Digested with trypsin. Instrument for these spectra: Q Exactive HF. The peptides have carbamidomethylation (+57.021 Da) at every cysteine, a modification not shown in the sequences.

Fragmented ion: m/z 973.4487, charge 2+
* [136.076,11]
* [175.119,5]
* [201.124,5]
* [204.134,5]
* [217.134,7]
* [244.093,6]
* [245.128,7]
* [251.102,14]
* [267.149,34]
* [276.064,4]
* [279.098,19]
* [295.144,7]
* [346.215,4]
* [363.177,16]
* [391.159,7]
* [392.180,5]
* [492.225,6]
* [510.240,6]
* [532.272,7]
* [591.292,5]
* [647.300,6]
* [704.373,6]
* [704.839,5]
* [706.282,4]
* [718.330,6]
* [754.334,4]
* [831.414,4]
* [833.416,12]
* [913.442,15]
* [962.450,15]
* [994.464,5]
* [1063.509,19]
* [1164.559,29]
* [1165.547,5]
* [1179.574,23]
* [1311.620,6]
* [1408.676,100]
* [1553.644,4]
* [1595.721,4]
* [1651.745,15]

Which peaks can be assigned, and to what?
175.119 -> y1; 217.134 -> int. PF-28; 244.093 -> int. GGE; 245.128 -> int. PF; 267.149 -> a2; 295.144 -> b2; 363.177 -> y3; 391.159 -> int. FGGE; 492.225 -> y4; 591.292 -> y5; 647.300 -> y11-18^2; 704.373 -> y6; 704.839 -> y12^2; 833.416 -> y7; 962.450 -> y8; 1063.509 -> y9; 1164.559 -> y10; 1311.620 -> y11; 1408.676 -> y12; 1651.745 -> y15

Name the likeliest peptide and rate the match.
FFGGEPFTTEEIVEGMR
Est. probability: 90%
Other candidates: none

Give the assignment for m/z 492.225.
That's y4 at m/z 492.225, in other words the last 4 residues (EGMR), charge 1+.

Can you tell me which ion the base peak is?
m/z 1408.676 corresponds to y12, i.e. the last 12 residues (PFTTEEIVEGMR), charge 1+.